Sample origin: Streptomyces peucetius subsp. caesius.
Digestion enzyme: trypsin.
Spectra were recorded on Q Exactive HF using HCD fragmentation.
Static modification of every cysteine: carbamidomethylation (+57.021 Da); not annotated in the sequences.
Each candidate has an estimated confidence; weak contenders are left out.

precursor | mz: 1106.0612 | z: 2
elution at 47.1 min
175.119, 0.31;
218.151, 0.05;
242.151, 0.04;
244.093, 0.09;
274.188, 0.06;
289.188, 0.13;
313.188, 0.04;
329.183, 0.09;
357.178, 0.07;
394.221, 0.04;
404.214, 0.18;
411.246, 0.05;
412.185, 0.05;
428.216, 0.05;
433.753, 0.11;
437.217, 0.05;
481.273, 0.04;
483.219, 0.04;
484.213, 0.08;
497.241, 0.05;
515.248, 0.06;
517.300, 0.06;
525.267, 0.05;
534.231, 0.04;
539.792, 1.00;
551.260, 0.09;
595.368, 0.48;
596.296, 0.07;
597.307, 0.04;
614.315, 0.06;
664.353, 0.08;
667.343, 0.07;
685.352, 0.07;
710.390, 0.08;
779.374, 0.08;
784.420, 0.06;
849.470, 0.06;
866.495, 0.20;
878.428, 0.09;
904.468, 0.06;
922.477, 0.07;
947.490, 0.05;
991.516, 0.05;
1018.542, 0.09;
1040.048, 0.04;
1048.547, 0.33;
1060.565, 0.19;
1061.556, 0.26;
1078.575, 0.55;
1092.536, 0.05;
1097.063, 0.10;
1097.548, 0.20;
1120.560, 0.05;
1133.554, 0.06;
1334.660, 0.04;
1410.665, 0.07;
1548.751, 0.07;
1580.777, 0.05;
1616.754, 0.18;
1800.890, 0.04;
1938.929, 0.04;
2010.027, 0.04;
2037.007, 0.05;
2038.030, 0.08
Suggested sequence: DAGIASVAVYADPDRDALHVR
P(correct): 0.99
Modified residues: none
Chemical formula: C95H151N29O32
Mass error: -0.1 ppm
Explained intensity: 61%
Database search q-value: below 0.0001
Protein: biotin carboxylase (OGH68_23045, A0ABY6IAS3)
Protein positions: 22-42
Fragment assignments: {"y1": 175.119, "int(AGI)": 242.151, "b3": 244.093, "y2": 274.188, "int(AGIA)": 313.188, "a4": 329.183, "b4": 357.178, "y3-17": 394.221, "y3": 411.246, "b5": 428.216, "int(DALH)": 437.217, "int(DPDR)": 484.213, "b6-18": 497.241, "b6": 515.248, "y5": 595.368, "y10^2+": 597.307, "b7": 614.315, "b8-18": 667.343, "b8": 685.352, "y6": 710.390, "b9": 784.420, "y7-17": 849.470, "y7": 866.495, "b10": 947.490, "y20-17^2+": 1040.048, "y20^2+": 1048.547, "y9-18": 1060.565, "y9-17": 1061.556, "y9": 1078.575, "prec-18^2+": 1097.063, "prec-17^2+": 1097.548, "b12": 1133.554, "y12-17": 1410.665, "y14-17": 1580.777, "b16": 1616.754, "b18": 1800.890, "b20": 2037.007}